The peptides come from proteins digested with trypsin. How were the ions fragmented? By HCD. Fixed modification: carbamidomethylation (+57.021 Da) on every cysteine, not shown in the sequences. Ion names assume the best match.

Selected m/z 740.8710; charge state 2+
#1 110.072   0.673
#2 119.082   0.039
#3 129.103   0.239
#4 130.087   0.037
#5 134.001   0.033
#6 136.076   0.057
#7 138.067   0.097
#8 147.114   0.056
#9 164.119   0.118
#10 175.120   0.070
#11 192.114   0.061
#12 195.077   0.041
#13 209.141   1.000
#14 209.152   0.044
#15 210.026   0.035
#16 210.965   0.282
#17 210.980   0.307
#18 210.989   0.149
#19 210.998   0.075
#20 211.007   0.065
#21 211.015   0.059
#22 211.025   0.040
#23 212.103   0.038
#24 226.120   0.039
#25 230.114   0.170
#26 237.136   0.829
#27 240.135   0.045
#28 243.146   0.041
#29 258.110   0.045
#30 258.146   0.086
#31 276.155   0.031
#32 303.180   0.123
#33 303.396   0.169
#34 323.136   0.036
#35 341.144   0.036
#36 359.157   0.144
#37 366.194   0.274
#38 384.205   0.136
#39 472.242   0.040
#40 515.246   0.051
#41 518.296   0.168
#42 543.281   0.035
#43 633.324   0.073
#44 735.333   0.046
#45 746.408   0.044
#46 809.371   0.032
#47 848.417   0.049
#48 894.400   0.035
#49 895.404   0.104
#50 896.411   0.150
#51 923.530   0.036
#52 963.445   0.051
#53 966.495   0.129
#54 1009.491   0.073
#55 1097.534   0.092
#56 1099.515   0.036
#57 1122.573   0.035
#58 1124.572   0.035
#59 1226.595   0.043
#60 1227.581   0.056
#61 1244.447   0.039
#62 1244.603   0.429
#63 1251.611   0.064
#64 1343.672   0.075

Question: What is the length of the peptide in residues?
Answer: It has 12 residues.

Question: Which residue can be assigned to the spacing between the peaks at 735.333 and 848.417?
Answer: Gap: 113.084 | Match: leucine or isoleucine (L/I) | Residue mass: 113.084

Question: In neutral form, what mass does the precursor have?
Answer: First m/z − 1.00728, then × 2: 1479.727 Da.

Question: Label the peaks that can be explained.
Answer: y1 +K 147.114; y2 +E 276.155; y4 +NK 518.296; y5 +D 633.324; y6 +I 746.408; y8 +GY 966.495; y9 +M 1097.534; y10 +F 1244.603; y11 +V 1343.672; b2 +HV 237.136; b3 +F 384.205; b4 +M 515.246; b6 +GY 735.333; b7 +I 848.417; b8 +D 963.445; y1-H2O 129.103; y1-NH3 130.087; y2-H2O 258.146; y10-H2O 1226.595; y10-NH3 1227.581; b3-H2O 366.194; a2 209.141; NK internal 243.146; imm(H) 110.072; imm(Y) 136.076

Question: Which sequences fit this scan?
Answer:
  HVFMGYIDNKEK: 0.99

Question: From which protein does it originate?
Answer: Very long-chain-fatty-acid--CoA ligase bubblegum (bgm, Q9V3S9), residues 469 to 480.